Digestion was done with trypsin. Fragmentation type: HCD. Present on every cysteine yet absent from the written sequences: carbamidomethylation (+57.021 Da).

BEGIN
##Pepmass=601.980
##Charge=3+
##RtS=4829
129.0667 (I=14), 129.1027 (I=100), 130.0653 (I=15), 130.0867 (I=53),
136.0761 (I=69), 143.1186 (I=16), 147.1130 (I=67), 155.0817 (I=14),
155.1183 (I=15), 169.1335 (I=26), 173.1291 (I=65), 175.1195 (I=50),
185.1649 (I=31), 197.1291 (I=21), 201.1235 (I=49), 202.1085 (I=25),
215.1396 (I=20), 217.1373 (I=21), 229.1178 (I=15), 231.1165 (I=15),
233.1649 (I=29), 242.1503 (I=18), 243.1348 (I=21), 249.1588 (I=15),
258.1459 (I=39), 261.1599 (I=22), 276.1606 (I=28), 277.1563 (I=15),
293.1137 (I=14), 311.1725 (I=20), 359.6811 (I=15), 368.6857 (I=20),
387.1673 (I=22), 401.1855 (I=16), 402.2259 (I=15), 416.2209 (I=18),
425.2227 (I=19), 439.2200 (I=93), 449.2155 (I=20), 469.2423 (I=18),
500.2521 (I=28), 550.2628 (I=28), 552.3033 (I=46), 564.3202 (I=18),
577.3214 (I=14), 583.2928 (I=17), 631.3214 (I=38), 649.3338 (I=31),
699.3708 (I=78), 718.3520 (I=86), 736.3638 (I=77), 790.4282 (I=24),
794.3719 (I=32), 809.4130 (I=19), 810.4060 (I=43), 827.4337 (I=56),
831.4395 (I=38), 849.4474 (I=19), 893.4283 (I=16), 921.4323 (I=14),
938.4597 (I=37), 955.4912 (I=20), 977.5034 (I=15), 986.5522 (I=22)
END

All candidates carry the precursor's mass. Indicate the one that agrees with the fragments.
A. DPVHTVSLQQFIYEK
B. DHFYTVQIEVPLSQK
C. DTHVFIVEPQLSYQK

Candidate A, DPVHTVSLQQFIYEK.

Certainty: 99%
Peak labels: y1-H2O = 129.1027, y3 = 439.2200, b7-H2O = 718.3520, y5 = 699.3708, b7 = 736.3638, imm Y = 136.0761, y1 = 147.1130, TV-CO internal = 173.1291, y6 = 827.4337, y1-NH3 = 130.0867, TV internal = 201.1235, y4 = 552.3033, y6-NH3 = 810.4060, y2-H2O = 258.1459, b6-H2O = 631.3214, b8-H2O = 831.4395, y7-NH3 = 938.4597, b6 = 649.3338, FI-CO internal = 233.1649, b5 = 550.2628, PV-CO internal = 169.1335, FI internal = 261.1599, PV internal = 197.1291, b4 = 449.2155, b7^2+ = 368.6857, y7 = 955.4912, y6-H2O = 809.4130, b8 = 849.4474, y7-H2O^2+ = 469.2423, LQ internal = 242.1503, b8-H2O^2+ = 416.2209, b7-H2O^2+ = 359.6811, b9 = 977.5034, IY internal = 277.1563, IY-CO internal = 249.1588, YE internal = 293.1137